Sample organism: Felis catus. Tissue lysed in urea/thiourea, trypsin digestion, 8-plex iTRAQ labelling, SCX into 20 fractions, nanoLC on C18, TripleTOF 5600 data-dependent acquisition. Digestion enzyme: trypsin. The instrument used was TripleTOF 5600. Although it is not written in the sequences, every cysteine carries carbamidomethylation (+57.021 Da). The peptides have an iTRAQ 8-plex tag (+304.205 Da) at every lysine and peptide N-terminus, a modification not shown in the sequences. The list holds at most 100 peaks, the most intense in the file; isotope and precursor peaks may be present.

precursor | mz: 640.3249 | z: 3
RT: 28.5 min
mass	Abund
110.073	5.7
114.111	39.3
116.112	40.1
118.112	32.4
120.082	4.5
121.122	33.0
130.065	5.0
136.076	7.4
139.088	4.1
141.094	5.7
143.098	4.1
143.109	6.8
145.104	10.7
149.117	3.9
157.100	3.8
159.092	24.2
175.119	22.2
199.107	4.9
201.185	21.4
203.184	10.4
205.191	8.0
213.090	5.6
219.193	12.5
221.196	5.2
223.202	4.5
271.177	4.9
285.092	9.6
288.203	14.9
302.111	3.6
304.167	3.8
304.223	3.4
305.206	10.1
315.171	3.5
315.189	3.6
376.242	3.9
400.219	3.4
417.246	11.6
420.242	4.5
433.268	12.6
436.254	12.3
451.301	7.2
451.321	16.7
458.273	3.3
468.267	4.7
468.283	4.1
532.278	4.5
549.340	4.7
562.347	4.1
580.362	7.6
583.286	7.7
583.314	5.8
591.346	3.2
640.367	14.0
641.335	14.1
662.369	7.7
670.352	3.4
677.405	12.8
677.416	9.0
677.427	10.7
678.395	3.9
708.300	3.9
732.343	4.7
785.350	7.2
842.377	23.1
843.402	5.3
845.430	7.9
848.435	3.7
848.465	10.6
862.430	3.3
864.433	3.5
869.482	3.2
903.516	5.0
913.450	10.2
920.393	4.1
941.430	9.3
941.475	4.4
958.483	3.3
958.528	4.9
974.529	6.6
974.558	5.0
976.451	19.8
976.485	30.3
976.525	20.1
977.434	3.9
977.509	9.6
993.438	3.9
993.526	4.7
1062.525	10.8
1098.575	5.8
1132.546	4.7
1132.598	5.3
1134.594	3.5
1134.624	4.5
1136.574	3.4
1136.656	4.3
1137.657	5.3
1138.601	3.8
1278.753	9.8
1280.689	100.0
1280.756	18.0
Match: YDSDGVWDPEK (90%)
PTMs: only the fixed ones | Molecular formula: C72[13C]14H127N19[15N]2O28 | Cleavages seen: 8 of 10 | Source protein: Eukaryotic translation initiation factor 4E nuclear import factor 1 (EIF4ENIF1, A0ABI8ALW9) | Taxon: Felis catus | Precursor neutral mass: 1917.953 Da | Residues the ladder does not order: S3-D4, W7-D8
Ions assigned:
ion	m/z
tag reporter	114.111
tag reporter	116.112
tag reporter	118.112
tag reporter	121.122
Imm-Y	136.076
Imm-W	159.092
y1	451.321
b1	468.283
y2-H2O	562.347
y2	580.362
b2	583.314
y3	677.416
b4	785.350
b5	842.377
b6	941.475
y7	1134.624